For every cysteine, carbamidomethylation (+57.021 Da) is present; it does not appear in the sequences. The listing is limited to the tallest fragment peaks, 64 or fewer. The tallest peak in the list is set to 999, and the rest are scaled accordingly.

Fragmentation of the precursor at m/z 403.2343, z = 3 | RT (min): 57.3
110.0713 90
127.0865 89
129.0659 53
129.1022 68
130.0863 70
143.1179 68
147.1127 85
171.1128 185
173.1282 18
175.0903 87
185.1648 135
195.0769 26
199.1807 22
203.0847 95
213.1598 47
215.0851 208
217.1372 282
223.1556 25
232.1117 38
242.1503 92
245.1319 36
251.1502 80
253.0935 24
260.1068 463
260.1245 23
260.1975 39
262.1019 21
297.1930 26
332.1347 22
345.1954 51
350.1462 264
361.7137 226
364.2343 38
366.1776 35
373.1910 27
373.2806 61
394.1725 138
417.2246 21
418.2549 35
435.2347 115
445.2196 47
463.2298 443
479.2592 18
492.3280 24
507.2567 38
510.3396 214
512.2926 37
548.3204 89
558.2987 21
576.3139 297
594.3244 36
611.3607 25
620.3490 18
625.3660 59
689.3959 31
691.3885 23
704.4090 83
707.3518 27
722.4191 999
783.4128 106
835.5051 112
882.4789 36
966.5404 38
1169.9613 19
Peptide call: IGAMIPDHLIK
Chance of being right: 99%
Modified residues: none | Theoretical neutral mass: 1206.6795 Da | Matched intensity: 66% | Precursor neutral mass: 1206.681 Da | Stretches of unproven order: I1-G2
Marked peaks: 722.4191 y(6), 260.1068 int GAM, 463.2298 int IPDH, 576.3139 int PDHLI, 350.1462 int PDH, 361.7137 y(6)^2+, 510.3396 y(4), 171.1128 b(2), 835.5051 y(7), 242.1503 b(3), 110.0713 immonium H, 147.1127 y(1), 704.4090 y(6)-18, 130.0863 y(1)-17, 143.1179 a(2), 129.1022 y(1)-18, 373.2806 y(3), 625.3660 y(5), 345.1954 a(4), 260.1975 y(2), 966.5404 y(8), 364.2343 int HLI, 366.1776 int DHL, 418.2549 y(7)^2+, 373.1910 b(4), 492.3280 y(4)-18, 479.2592 int DHLI
Apparently also in the isolation window: IVIVGDVLHSR, charge 3, m/z 403.24; its peaks: 213.1598 b(2), 512.2926 y(4), 611.3607 y(5), 783.4128 y(7), 882.4789 y(8)

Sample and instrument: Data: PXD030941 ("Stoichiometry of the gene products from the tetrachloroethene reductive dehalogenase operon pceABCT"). Taxonomy: Dehalobacter restrictus. Cleavage enzyme: trypsin. Run on Orbitrap Exploris 480, fragmented with HCD.